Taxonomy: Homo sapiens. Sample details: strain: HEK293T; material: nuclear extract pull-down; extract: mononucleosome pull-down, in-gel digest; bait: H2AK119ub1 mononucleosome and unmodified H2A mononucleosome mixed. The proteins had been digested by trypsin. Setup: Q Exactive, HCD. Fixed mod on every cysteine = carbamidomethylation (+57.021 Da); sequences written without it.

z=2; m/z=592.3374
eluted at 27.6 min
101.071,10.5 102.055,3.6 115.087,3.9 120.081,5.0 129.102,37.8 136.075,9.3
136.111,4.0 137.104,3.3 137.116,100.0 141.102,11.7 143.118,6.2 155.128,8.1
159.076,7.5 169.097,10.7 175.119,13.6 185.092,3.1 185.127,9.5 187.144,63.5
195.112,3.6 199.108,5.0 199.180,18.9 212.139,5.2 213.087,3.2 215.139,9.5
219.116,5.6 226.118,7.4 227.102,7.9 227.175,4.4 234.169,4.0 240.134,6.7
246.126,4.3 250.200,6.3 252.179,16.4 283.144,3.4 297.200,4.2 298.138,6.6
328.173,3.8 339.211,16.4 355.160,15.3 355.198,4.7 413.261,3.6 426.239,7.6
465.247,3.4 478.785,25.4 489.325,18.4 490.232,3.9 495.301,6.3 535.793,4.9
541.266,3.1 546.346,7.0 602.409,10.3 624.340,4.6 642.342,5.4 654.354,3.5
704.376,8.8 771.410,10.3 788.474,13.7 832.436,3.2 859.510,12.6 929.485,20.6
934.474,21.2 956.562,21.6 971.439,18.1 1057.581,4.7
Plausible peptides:
1. IK[Label:13C(6)15N(2)]YFEGVSPK[Label:13C(6)15N(2)] (0.99)
Molecular formula: C44[13C]12H86N8[15N]4O15 | Monoisotopic mass: 1182.6620 Da | Precursor mass error: -1.4 ppm | Share of listed intensity explained: 31% | Source protein: DNA-dependent protein kinase catalytic subunit (PRKDC, P78527) | Protein's organism: Homo sapiens | Order not fixed by the main ion series: G6-V7
Matched peaks: immonium E (102.06) | immonium F (120.08) | immonium Y (136.08) | y(1)-H2O (137.12) | y(1) (155.13) | y(2)-H2O (234.17) | b(2) (250.20) | y(2) (252.18) | y(3) (339.21) | b(3) (413.26) | y(5) (495.30) | y(9)(2+) (535.79) | y(6) (624.34) | y(7) (771.41) | y(8) (934.47)